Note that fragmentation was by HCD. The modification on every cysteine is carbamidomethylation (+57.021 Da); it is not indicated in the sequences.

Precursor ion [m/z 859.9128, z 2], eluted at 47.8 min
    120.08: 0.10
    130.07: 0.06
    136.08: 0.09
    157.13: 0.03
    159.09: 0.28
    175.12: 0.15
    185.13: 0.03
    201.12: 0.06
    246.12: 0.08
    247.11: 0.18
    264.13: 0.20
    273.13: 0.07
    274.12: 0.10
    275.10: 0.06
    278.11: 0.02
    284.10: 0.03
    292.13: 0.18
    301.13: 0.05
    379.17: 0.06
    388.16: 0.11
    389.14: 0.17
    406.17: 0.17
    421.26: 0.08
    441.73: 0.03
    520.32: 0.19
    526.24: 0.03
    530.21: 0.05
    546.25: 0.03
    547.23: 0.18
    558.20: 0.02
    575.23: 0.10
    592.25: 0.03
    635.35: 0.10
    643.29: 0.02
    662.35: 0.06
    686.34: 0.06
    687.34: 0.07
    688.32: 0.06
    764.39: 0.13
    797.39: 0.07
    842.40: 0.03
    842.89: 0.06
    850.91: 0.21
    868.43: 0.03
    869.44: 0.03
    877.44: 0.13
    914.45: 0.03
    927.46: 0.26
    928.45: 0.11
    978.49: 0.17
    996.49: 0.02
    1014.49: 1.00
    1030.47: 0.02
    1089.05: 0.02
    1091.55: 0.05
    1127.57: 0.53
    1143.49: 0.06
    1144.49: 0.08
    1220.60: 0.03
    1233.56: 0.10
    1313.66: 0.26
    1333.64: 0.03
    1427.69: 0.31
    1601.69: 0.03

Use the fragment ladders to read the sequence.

Precursor at m/z 859.9128 and 2+, hence neutral mass 1717.811 Da.

Beginning at water plus a proton (19.018), read the y ions from the C-terminus:
y1 175.12: +156.10 = R
y3 421.26: +246.14 = a mass that would fit F + V
y4 520.32: +99.06 = V
y5 635.35: +115.03 = D
y6 764.39: +129.04 = E
y7 927.46: +163.07 = Y
y8 1014.49: +87.03 = S
y9 1127.57: +113.08 = L/I
y10 1313.66: +186.09 = W
y11 1427.69: +114.03 = N
Whole peptide (MH+) minus the last y ion: 291.13 = a mass that would fit Q + Y

From the N-terminus, the b series, with one proton (1.007) as its origin:
b2 292.13: +291.12 = a mass that would fit Q + Y
b3 406.17: +114.04 = N
b4 592.25: +186.08 = W

Partial sequence: {291.12}NWLSYEDV{246.14}R. Mass does not tell L from I, so L stands for either.

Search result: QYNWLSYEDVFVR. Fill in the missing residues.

- QY: calculated 291.122, observed 291.12
- FV: calculated 246.137, observed 246.14
Its calculated mass is 1717.810 Da, and the precursor gives 1717.811.

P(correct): 0.99
Annotation: 120.08 -> imm(F); 136.08 -> imm(Y); 159.09 -> imm(W); 175.12 -> y(1); 201.12 -> int(LS); 264.13 -> a(2); 273.13 -> int(NW-28); 274.12 -> b(2)-18; 275.10 -> b(2)-17; 278.11 -> int(YN); 292.13 -> b(2); 301.13 -> int(NW); 388.16 -> b(3)-18; 389.14 -> b(3)-17; 406.17 -> b(3); 421.26 -> y(3); 520.32 -> y(4); 575.23 -> b(4)-17; 592.25 -> b(4); 635.35 -> y(5); 764.39 -> y(6); 850.91 -> parent-18^2; 927.46 -> y(7); 996.49 -> y(8)-18; 1014.49 -> y(8); 1127.57 -> y(9); 1313.66 -> y(10); 1427.69 -> y(11)